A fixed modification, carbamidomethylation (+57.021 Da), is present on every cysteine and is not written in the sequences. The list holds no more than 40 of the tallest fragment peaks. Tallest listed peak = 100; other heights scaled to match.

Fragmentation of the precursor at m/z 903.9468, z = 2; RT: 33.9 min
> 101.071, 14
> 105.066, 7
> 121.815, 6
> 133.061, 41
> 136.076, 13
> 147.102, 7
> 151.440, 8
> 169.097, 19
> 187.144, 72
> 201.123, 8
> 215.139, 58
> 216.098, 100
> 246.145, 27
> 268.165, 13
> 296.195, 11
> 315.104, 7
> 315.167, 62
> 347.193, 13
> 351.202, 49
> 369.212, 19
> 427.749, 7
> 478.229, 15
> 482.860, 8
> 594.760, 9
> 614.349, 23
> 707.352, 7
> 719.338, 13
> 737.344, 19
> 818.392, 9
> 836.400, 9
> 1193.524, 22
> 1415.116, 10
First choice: SQVYSTAVDNQPAVTIN
Est. probability: 99%
Chemical formula: C77H123N21O29
Error: -0.3 ppm
Matched intensity: 75%
Bonds covered: 8 of 16
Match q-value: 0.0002
Specificity: one end was not made by the enzyme
Peak identities:
- 133.061: y1
- 246.145: y2
- 347.193: y3
- 614.349: y6
- 216.098: b2
- 315.167: b3
- 478.229: b4
- 737.344: b7
- 719.338: b7-H2O
- 169.097: int(PA)
- 187.144: int(TI-CO)
- 201.123: int(VT)
- 215.139: int(TI)
- 268.165: int(PAV)
- 369.212: int(PAVT)
- 101.071: Q immonium
- 136.076: Y immonium

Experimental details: Peptides were produced with trypsin as the protease. MS instrument: Q Exactive HF | fragmentation: HCD.